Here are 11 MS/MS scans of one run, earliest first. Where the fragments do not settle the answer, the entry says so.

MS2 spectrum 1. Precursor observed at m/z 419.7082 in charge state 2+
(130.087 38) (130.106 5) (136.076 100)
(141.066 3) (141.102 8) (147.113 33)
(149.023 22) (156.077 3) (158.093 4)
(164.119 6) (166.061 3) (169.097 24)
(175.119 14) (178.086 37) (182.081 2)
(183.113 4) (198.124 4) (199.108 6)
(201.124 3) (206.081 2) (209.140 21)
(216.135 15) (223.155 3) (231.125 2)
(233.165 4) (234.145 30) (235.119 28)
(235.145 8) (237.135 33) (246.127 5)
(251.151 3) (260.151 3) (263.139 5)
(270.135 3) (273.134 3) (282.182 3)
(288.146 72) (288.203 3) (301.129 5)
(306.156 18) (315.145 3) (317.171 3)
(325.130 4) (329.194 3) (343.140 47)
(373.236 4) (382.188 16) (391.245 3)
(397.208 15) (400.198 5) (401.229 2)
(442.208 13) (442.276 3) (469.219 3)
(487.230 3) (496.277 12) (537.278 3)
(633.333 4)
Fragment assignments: no ion series assigned
Rank 1: not identified

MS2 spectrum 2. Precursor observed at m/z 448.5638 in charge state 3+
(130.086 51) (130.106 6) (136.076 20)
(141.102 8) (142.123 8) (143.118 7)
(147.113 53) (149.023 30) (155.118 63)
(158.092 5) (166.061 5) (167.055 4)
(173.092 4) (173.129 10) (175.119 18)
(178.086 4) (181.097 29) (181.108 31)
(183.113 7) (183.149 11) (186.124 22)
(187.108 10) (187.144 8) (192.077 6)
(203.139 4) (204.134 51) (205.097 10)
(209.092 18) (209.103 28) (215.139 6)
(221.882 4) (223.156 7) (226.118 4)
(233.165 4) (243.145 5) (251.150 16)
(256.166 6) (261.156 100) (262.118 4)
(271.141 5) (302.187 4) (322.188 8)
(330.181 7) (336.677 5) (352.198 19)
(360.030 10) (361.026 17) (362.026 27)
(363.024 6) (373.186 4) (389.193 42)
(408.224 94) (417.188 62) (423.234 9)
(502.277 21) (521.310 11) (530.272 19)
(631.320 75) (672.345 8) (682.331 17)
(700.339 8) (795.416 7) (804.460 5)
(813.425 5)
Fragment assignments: no ion series assigned
Rank 1: unidentified

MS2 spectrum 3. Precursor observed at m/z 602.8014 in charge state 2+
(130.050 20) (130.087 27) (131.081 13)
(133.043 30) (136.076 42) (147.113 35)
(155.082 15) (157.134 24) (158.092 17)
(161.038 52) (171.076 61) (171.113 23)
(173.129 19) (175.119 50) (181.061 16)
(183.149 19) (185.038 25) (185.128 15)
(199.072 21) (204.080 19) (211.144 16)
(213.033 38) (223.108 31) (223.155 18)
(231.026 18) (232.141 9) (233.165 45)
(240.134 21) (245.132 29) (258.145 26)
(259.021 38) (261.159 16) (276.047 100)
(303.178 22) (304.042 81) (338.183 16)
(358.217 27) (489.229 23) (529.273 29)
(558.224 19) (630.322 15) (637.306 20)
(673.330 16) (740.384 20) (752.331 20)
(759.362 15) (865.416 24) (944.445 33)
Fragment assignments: y1 at 175.119; a2 at 233.165; y8 at 944.445; y4 at 529.273; y2 at 303.178; y1-17 at 158.092; b2 at 261.159; y5 at 630.322; y6 at 759.362
Rank 1: LFGQETPEQR, fairly confident, 95%
Calculated mass: 1203.5884 Da | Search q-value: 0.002 | Order not shown by the fragments: L1-F2, G3-Q4, P7-E8

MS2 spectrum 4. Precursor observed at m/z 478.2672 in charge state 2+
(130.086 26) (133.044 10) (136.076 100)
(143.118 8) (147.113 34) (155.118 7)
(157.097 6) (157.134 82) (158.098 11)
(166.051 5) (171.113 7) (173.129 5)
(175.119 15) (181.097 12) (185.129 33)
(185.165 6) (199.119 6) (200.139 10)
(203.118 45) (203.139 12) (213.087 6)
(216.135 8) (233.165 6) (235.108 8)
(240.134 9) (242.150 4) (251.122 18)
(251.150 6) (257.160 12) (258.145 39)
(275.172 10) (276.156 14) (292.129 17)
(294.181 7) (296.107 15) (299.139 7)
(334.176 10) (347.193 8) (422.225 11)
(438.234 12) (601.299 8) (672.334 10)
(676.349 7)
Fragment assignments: imm Y at 136.076; a2 at 157.134; y2-17 at 258.145; y1 at 147.113; b2 at 185.129; y1-17 at 130.086; internal YQ at 292.129; y2-18 at 257.160; y3 at 438.234; y5 at 672.334; y2 at 275.172; internal VAY at 334.176; internal AY at 235.108; internal VA-28 at 143.118; y4 at 601.299; internal VA at 171.113
Rank 1: ALVAYYQK, fairly confident, 95%
Calculated mass: 954.5175 Da | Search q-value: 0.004 | Order not shown by the fragments: A1-L2

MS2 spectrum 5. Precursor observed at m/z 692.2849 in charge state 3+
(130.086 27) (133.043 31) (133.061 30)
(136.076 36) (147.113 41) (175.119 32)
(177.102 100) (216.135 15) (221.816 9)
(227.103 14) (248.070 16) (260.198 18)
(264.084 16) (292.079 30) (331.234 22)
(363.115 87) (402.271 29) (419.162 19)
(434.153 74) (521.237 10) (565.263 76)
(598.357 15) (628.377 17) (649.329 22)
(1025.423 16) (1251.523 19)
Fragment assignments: no ion series assigned
Rank 1: none found

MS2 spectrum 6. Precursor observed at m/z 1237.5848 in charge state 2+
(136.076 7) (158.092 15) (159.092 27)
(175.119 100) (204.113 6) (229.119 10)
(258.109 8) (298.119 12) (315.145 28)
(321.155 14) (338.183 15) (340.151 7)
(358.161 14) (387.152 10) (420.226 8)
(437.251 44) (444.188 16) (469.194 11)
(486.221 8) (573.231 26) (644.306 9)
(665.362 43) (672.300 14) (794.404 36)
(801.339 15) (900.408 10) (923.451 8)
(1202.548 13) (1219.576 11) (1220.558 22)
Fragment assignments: no ion series assigned
Rank 1: no reliable match

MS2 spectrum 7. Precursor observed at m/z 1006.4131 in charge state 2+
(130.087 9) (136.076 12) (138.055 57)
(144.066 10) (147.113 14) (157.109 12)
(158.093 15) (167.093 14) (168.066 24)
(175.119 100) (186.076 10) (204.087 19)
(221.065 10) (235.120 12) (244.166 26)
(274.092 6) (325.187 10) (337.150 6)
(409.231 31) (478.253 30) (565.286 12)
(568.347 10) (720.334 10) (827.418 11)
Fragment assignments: no ion series assigned
Rank 1: unassigned

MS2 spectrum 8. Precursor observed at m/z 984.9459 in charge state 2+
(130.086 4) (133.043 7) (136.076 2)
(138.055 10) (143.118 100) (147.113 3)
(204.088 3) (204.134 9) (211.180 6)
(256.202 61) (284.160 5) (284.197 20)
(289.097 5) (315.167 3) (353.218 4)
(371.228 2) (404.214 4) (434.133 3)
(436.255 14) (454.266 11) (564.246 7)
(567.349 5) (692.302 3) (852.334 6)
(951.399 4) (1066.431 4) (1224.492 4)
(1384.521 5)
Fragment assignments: no ion series assigned
Rank 1: unidentified

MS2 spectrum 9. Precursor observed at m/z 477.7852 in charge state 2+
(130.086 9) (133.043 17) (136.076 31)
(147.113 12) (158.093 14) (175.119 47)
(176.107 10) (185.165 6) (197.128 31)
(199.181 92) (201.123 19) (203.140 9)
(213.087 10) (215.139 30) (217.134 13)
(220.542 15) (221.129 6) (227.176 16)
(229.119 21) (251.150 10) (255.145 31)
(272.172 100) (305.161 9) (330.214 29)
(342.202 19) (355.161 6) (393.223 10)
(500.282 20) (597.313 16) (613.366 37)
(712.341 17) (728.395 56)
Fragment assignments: y2 at 272.172; a2 at 199.181; y6 at 728.395; y1 at 175.119; y5 at 613.366; y2-17 at 255.145; internal LD at 229.119; y4 at 500.282; internal LD-28 at 201.123; b3 at 342.202; b2 at 227.176; y1-17 at 158.093
Rank 1: LLDLVEPR, confident, 99%
Calculated mass: 953.5546 Da | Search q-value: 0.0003 | Order not shown by the fragments: V5-E6

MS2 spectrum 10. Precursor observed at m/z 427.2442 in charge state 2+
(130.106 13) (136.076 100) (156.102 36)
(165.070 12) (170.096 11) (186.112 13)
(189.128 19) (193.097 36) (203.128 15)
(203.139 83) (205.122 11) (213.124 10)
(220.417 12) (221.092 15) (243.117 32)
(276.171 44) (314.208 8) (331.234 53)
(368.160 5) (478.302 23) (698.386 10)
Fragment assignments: no ion series assigned
Rank 1: no confident match

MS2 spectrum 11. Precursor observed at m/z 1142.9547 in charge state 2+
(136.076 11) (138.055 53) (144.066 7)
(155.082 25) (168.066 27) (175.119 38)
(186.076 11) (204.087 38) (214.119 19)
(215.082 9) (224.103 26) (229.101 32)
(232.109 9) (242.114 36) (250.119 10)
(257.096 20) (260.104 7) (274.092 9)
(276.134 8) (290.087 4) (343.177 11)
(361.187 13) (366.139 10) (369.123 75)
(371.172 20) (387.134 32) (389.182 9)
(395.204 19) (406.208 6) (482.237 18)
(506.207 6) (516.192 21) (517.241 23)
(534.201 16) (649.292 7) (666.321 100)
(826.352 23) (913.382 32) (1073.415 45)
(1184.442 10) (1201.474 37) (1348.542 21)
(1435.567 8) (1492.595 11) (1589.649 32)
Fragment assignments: no ion series assigned
Rank 1: no reliable match

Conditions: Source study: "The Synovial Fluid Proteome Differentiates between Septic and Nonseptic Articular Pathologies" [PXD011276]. The origin of the sample is Equus caballus. Sample details: material: synovial fluid; health: healthy; collection: post mortem, abattoir; extract: ProteoMiner low-abundance protein enrichment, on-bead tryptic digest. Digestion was done with trypsin. Recorded on Q Exactive.